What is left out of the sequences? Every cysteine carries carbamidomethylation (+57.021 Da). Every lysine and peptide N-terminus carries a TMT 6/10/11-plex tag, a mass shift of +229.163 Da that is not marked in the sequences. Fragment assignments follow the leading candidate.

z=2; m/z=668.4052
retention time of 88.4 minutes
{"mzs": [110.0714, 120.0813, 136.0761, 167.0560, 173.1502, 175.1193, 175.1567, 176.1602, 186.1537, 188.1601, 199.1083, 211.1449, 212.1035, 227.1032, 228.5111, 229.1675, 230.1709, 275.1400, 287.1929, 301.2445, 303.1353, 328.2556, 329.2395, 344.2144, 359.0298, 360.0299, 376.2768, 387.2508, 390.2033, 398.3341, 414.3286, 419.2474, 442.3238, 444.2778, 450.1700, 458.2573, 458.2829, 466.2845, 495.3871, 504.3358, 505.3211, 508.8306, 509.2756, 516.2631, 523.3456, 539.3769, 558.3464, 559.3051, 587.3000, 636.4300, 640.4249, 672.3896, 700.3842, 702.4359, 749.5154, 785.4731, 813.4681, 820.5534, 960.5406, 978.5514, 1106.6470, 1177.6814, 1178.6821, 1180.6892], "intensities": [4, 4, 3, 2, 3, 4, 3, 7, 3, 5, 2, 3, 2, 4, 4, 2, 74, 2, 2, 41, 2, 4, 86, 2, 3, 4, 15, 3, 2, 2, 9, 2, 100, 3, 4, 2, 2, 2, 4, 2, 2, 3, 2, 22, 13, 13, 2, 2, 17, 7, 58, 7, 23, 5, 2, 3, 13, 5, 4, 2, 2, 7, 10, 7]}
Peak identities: 120.0813 is immonium F | 230.1709 is intact tag | 287.1929 is b1 | 344.2144 is b2 | 376.2768 is y1 | 516.2631 is b4 | 523.3456 is y2 | 559.3051 is a5 | 587.3000 is b5 | 636.4300 is y3 | 672.3896 is a6 | 700.3842 is b6 | 749.5154 is y4 | 785.4731 is a7 | 813.4681 is b7 | 820.5534 is y5 | 960.5406 is b8
Matches:
1) GGGDALIFK - 99%
Chemical formula: C56[13C]8H104N12[15N]2O16; Theoretical neutral mass: 1334.7964 Da; Mass error: -0.4 ppm; Intensity explained: 33%; Bonds covered: 7 of 8; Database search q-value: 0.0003; Protein: Protein SNQ2 (SNQ2, P32568); Location: 797-805; Organism: Saccharomyces cerevisiae; Precursor neutral mass: 1334.796 Da

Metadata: The specimen is from Saccharomyces cerevisiae. The sample: strain: BY4743 (diploid); material: isolated nuclei. enzyme=trypsin. MS used: Q Exactive.